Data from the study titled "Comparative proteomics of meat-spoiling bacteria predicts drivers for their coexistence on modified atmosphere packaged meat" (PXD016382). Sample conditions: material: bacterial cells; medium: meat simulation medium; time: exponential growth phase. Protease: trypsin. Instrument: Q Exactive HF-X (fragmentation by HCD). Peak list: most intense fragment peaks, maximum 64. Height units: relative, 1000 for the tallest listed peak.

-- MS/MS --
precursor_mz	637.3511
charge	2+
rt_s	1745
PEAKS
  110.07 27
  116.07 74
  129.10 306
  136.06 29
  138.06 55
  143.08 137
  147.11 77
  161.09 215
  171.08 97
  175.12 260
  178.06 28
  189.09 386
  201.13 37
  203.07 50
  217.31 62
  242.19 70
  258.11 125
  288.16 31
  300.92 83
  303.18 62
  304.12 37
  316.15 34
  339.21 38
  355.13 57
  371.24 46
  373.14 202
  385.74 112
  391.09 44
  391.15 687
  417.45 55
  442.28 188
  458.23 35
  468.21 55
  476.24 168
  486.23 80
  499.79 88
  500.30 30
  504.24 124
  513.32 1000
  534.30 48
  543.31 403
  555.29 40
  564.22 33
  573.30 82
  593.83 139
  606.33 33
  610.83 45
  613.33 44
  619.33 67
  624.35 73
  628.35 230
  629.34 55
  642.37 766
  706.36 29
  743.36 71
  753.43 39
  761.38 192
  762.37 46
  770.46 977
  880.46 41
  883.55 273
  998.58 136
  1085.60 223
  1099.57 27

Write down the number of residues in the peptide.
It has 11 residues.

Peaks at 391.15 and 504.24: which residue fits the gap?
The two peaks differ by 113.09; this matches leucine or isoleucine (L/I), residue mass 113.08.

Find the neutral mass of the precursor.
Taking the proton mass 1.00728 off the m/z and then multiplying by 2 gives 1272.688 Da.

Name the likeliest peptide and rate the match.
STSDIKEPIQR
Estimated probability: 0.99

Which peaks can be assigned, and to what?
a2	161.09
b2-18	171.08
y1	175.12
b2	189.09
SD internal	203.07
IK internal	242.19
b3-18	258.11
y2	303.18
TSD internal	304.12
SDI internal	316.15
PIQ internal	339.21
b4-18	373.14
y6^2	385.74
b4	391.15
y7^2	442.28
a5	476.24
b5-18	486.23
y8^2	499.79
b5	504.24
y4	513.32
y9-18^2	534.30
y9^2	543.31
y10^2	593.83
y5-18	624.35
p-18^2	628.35
y5	642.37
b7-18	743.36
y6-17	753.43
b7	761.38
y6	770.46
y7	883.55
y8	998.58
y9	1085.60
b10	1099.57

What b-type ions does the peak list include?
b2, b4, b5, b7 and b10.

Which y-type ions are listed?
y1, y2, y4, y5, y6, y7, y8, y9 and y10.

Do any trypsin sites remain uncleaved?
Cleavage did not occur after K6; the total is 1.